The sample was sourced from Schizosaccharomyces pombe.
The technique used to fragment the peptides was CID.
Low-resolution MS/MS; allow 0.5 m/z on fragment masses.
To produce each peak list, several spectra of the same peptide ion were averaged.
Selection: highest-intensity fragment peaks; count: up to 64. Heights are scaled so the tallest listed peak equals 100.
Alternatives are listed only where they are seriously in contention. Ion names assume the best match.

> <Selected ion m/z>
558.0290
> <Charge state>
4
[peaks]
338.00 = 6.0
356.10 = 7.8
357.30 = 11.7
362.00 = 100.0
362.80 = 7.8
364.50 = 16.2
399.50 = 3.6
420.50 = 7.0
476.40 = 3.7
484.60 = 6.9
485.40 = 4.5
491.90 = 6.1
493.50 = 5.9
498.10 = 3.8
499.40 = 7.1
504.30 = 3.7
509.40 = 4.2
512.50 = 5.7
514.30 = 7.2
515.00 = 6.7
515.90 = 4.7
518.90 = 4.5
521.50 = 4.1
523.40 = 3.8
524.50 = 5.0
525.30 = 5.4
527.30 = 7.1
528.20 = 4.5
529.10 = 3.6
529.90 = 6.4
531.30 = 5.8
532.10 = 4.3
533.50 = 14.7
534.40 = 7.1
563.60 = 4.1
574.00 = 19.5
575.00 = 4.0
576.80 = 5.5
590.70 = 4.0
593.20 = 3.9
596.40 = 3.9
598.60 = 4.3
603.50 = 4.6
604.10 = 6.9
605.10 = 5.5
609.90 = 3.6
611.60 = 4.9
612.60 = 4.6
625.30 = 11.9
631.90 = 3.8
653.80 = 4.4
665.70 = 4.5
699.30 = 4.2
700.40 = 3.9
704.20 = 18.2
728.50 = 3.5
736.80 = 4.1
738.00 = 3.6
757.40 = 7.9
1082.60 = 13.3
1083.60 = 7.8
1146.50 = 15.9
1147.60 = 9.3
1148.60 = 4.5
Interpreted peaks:
y6	757.40
y9 +PYE	1146.50
y9^2	574.00
y15^3	625.30
b3 +RAE	357.30
b9^3	362.00
b9-18^2	533.50
y9 M+1	1147.60
Ranking: {"RAEGRLREDPYEGHQM[Oxidation]LR": "99%"}
Calculated mass: 2228.0869 Da; Bonds covered: 3 of 17; Protein: Golgi to ER traffic protein 4 (get4, O74432); Organism: Schizosaccharomyces pombe; Residues the ladder does not order: R1-E3, G4-D9, P10-E12, G13-R18